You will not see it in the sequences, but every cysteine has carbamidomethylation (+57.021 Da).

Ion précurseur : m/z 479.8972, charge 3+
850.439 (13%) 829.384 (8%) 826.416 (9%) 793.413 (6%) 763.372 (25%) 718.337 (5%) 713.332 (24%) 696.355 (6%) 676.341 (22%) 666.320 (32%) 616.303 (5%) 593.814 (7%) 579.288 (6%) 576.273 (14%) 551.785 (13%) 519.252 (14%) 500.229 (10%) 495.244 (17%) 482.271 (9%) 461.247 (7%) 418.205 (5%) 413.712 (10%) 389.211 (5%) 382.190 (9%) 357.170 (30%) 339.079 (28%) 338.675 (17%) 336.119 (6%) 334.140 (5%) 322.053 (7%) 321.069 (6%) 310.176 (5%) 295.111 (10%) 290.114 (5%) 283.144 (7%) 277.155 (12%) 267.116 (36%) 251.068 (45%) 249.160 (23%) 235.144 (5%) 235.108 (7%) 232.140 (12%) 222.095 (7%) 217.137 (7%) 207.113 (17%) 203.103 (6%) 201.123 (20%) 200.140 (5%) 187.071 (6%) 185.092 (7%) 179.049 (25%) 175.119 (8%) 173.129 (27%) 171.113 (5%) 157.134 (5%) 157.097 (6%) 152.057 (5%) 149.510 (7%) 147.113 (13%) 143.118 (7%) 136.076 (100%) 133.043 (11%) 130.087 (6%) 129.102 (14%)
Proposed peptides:
#1 DGYIYIHDQSAR | 0.99
Modifications: none | Formula: C63H92N18O21 | Monoisotopic mass: 1436.6684 Da | Mass error: +0.9 ppm | Share of listed intensity explained: 28% | Bonds covered: 7 of 11 | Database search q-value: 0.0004 | Precursor neutral mass: 1436.670 Da | Residues whose order the peaks leave open: D1-Y3, Q9-A11
Peak identities:
mz,ion
175.119,y1+
461.247,y4+
576.273,y5+
713.332,y6+
357.170,y6++
826.416,y7+
413.712,y7++
495.244,y8++
551.785,y9++
336.119,b3+
136.076,immonium Y

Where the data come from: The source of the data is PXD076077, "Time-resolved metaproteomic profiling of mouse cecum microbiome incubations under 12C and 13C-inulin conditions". The proteins were cleaved with trypsin. Precursors were fragmented using HCD; instrument: Orbitrap Fusion.